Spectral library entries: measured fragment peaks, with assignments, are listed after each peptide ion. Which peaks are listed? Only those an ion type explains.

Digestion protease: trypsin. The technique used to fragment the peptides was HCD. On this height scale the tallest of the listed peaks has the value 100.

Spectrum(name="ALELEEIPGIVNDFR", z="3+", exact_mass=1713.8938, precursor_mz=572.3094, peak_list=[(102.055, 18, "E immonium"), (120.081, 31, "F immonium"), (127.087, 6, "PG-CO internal"), (155.082, 35, "PG internal"), (157.134, 51, "a2"), (158.093, 5, "y1-NH3"), (175.119, 20, "y1"), (183.149, 14, "IP-CO internal"), (185.129, 31, "b2"), (185.165, 11, "IV-CO internal"), (211.145, 10, "IP internal"), (213.160, 5, "IV internal"), (215.139, 16, "LE-CO internal"), (225.123, 7, "LE-H2O internal"), (241.082, 9, "EE-H2O internal"), (243.134, 30, "LE internal"), (259.093, 20, "EE internal"), (268.166, 17, "IPG internal"), (305.161, 5, "y2-NH3"), (314.171, 28, "b3"), (322.188, 93, "y2"), (329.146, 5, "VND internal"), (354.167, 12, "ELE-H2O internal"), (372.176, 24, "ELE internal"), (427.254, 10, "b4"), (437.214, 9, "y3"), (459.246, 41, "y8²⁺"), (501.220, 11, "ELEE internal"), (534.230, 8, "y4-NH3"), (551.257, 41, "y4"), (556.298, 10, "b5"), (596.303, 7, "PGIVND internal"), (650.326, 63, "y5"), (667.330, 5, "b6-H2O"), (685.343, 27, "b6"), (763.409, 14, "y6"), (798.424, 6, "b7"), (820.432, 50, "y7"), (900.459, 6, "y8-NH3"), (917.484, 100, "y8")])
Reliability: 0.90

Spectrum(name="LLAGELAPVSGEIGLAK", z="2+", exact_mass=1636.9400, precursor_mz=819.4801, peak_list=[(102.055, 3, "E immonium"), (129.066, 5, "AG internal"), (129.102, 6, "y1-H2O"), (147.113, 5, "y1"), (169.134, 6, "PV-CO internal"), (185.129, 5, "LA internal"), (187.072, 5, "GE internal"), (197.129, 5, "PV internal"), (199.181, 30, "a2"), (218.150, 5, "y2"), (227.176, 25, "b2"), (242.150, 5, "LAG internal"), (243.134, 5, "EL internal"), (258.109, 15, "AGE internal"), (298.213, 8, "b3"), (300.156, 12, "GEL internal"), (355.235, 3, "b4"), (371.193, 22, "LAGE internal"), (388.256, 13, "y4"), (456.282, 9, "a5"), (466.266, 4, "b5-H2O"), (470.225, 11, "PVSGE internal"), (484.277, 15, "b5"), (485.782, 4, "y10²⁺"), (501.340, 12, "y5"), (569.366, 4, "a6"), (583.309, 8, "PVSGEI internal"), (597.364, 3, "b6"), (687.404, 8, "y7"), (774.436, 17, "y8"), (873.507, 5, "y9"), (952.548, 4, "y10-H2O"), (970.557, 100, "y10"), (1041.595, 37, "y11"), (1154.679, 16, "y12"), (1283.721, 4, "y13"), (1340.743, 9, "y14"), (1411.781, 10, "y15")])
Reliability: 0.99